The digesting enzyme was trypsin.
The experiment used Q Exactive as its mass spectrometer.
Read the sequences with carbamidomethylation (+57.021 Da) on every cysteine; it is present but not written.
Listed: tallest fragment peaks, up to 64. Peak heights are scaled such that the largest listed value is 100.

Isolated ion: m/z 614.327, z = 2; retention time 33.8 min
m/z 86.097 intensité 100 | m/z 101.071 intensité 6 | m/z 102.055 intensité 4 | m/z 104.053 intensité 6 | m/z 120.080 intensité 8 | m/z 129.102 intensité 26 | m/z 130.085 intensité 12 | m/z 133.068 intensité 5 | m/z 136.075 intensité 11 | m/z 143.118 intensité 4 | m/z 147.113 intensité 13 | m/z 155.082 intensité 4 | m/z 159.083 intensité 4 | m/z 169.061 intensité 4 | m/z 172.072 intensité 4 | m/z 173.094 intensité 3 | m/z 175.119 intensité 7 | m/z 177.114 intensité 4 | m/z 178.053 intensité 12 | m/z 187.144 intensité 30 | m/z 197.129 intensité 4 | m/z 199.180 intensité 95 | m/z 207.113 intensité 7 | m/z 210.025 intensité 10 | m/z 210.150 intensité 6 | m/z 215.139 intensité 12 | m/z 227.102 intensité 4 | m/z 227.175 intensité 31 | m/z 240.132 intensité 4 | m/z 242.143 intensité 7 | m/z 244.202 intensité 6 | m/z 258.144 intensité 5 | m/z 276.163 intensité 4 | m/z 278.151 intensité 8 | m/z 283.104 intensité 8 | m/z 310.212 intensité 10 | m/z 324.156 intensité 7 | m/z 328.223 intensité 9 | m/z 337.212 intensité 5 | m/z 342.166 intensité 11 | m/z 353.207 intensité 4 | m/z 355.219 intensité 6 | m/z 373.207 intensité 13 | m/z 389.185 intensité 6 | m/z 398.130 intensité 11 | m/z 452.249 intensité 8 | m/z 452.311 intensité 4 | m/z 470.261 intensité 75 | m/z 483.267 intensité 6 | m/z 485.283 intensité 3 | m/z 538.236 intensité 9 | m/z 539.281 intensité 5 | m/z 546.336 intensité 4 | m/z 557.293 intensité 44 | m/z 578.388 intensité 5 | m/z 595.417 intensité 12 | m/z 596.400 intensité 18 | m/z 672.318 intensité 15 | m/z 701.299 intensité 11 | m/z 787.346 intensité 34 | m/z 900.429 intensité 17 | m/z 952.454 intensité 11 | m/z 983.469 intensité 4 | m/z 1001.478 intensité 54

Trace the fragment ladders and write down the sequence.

The 2+ precursor at m/z 614.327 corresponds to a neutral mass of 1226.639 Da.

The y ladder begins at 19.018 (water plus a proton) and is read from the C-terminus:
y1 147.113: +128.095 = K
y3 373.207: +226.094 = a gap that fits E + P (order open)
y4 470.261: +97.054 = P
y5 557.293: +87.032 = S
y6 672.318: +115.025 = D
y7 787.346: +115.028 = D
y8 900.429: +113.083 = L/I
y9 1001.478: +101.049 = T
Between the last y ion and the whole peptide (MH+): 226.17 = tentatively L/I + L/I

Start at 1.007 (a proton) and follow the b series from the N-terminus:
b2 227.175: +226.168 = tentatively L/I + L/I
b3 328.223: +101.048 = T

These singly charged ions give only part of the sequence: [gap 226.168]TLDDSP[gap 226.094]K. I and L are not distinguished.

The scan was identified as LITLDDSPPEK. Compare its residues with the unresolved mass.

226.168 Da is LI, whose residues add up to 226.168.
226.094 Da is PE, whose residues add up to 226.095.
Calculated mass 1226.639 Da; observed 1226.639 Da.

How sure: high
Marked peaks: 147.113 [y1 +K] | 373.207 [y3 +PE] | 470.261 [y4 +P] | 557.293 [y5 +S] | 672.318 [y6 +D] | 787.346 [y7 +D] | 900.429 [y8 +L] | 1001.478 [y9 +T] | 227.175 [b2 +LI] | 328.223 [b3 +T] | 129.102 [y1-H2O] | 130.085 [y1-NH3] | 258.144 [y2-H2O] | 452.249 [y4-H2O] | 539.281 [y5-H2O] | 983.469 [y9-H2O] | 310.212 [b3-H2O] | 199.180 [a2] | 187.144 [IT-CO internal] | 197.129 [IT-H2O internal] | 215.139 [IT internal] | 227.102 [PE internal] | 324.156 [PPE internal] | 86.097 [L/I immonium] | 102.055 [E immonium]